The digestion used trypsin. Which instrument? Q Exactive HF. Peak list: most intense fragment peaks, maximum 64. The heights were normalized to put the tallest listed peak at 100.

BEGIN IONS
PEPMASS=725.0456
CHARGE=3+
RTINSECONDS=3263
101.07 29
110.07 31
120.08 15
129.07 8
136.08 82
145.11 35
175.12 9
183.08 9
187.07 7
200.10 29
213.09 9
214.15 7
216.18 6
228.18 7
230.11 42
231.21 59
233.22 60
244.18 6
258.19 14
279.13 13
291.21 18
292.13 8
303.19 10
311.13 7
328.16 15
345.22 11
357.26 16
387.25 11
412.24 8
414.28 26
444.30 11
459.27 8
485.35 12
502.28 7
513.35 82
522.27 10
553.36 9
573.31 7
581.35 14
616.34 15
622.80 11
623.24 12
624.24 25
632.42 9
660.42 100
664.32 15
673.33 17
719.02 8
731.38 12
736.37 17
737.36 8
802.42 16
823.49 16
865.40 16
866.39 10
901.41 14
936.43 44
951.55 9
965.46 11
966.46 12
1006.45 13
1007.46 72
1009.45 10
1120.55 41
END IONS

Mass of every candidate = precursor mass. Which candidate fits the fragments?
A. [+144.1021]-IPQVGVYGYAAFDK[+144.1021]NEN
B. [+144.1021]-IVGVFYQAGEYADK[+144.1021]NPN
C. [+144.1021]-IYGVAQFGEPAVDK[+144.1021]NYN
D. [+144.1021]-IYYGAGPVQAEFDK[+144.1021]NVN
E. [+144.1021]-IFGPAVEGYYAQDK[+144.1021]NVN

Chosen: B ([+144.1021]-IVGVFYQAGEYADK[+144.1021]NPN).

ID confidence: 0.99
Peak labels:
  230.11 y2
  616.34 y4
  731.38 y5
  802.42 y6
  965.46 y7
  258.19 b1
  357.26 b2
  414.28 b3
  513.35 b4
  660.42 b5
  823.49 b6
  951.55 b7
  213.09 y2-NH3
  485.35 a4
  502.28 int DK[+144.1021]N
  573.31 int ADK[+144.1021]N
  101.07 immonium Q
  120.08 immonium F
  136.08 immonium Y
  145.11 tag ion